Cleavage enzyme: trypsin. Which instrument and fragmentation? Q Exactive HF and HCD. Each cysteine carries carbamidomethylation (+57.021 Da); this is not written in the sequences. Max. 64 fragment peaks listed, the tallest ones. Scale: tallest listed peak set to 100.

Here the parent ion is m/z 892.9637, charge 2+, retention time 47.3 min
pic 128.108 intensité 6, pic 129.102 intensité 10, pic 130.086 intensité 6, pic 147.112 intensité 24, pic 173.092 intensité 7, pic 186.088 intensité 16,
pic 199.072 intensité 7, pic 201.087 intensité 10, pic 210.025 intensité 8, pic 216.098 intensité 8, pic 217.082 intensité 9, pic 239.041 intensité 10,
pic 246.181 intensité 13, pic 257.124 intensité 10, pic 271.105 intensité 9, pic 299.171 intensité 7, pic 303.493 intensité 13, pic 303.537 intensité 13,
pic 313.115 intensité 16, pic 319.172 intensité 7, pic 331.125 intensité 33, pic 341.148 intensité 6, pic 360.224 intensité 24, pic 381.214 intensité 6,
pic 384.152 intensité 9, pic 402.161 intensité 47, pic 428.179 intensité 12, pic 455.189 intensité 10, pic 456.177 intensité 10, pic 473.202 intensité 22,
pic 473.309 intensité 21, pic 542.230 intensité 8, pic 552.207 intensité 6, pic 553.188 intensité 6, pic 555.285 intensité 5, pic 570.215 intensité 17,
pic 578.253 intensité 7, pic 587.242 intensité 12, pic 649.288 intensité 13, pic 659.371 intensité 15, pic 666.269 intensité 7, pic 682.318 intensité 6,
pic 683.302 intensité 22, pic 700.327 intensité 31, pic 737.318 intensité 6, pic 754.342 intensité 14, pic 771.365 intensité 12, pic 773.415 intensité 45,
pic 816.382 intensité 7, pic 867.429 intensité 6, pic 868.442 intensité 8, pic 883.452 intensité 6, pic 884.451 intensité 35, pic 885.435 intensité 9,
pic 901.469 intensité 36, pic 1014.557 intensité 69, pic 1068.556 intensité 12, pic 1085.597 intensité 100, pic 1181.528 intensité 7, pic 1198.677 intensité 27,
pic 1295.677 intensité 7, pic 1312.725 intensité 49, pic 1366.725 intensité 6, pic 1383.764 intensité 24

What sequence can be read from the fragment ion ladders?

The precursor is at m/z 892.9637, its charge is 2+, and its neutral mass is 1783.913 Da.

With water plus a proton (19.018) as the starting point, the y ladder from the C-terminus reads:
y1 147.112: +128.094 = K
y2 246.181: +99.069 = V
y3 360.224: +114.043 = N
y4 473.309: +113.085 = L/I
y? 659.371: +186.062 = maybe W, or A + D, or E + G; order not shown
y? 773.415: +114.044 = N
y? 901.469: +128.054 = Q
y? 1014.557: +113.088 = L/I
y? 1085.597: +71.040 = A
y? 1198.677: +113.080 = L/I
y? 1312.725: +114.048 = N
y? 1383.764: +71.039 = A
Step from the last y ion to MH+: 401.16 = a gap, not read here

Start at 1.007 (a proton) and follow the b series from the N-terminus:
b2 217.082: +216.075 = maybe D + T, or E + S; order not shown
b3 331.125: +114.043 = N
b4 402.161: +71.036 = A
b5 473.202: +71.041 = A
b6 587.242: +114.040 = N
b7 700.327: +113.085 = L/I
b8 771.365: +71.038 = A
b9 884.451: +113.086 = L/I

Combined: <216.075>NAANLALQN<186.062>LNVK. These steps give only the mass of each gap. L = Leu or Ile.

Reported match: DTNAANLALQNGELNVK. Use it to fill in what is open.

216.075 = DT (calculated 216.075)
186.062 = GE (calculated 186.064)
Its calculated mass is 1783.906 Da, and the precursor gives 1783.913.

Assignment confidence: 99%
Peak labels: 1085.60 y10 | 1014.56 y9 | 1312.73 y12 | 402.16 b4 | 773.42 y7 | 901.47 y8 | 884.45 b9 | 331.13 b3 | 700.33 b7 | 1198.68 y11 | 147.11 y1 | 1383.76 y13 | 360.22 y3 | 473.20 b5 | 683.30 b7-NH3 | 473.31 y4 | 570.22 b6-NH3 | 186.09 internal-NA | 313.12 b3-H2O | 659.37 y6 | 754.34 b8-NH3 | 246.18 y2 | 587.24 b6 | 771.37 b8 | 257.12 internal-NAA | 456.18 b5-NH3 | 455.19 b5-H2O | 129.10 y1-H2O | 217.08 b2 | 384.15 b4-H2O | 216.10 internal-TN | 199.07 b2-H2O | 299.17 internal-ANL | 130.09 y1-NH3 | 867.43 b9-NH3 | 682.32 b7-H2O | 1366.73 y13-NH3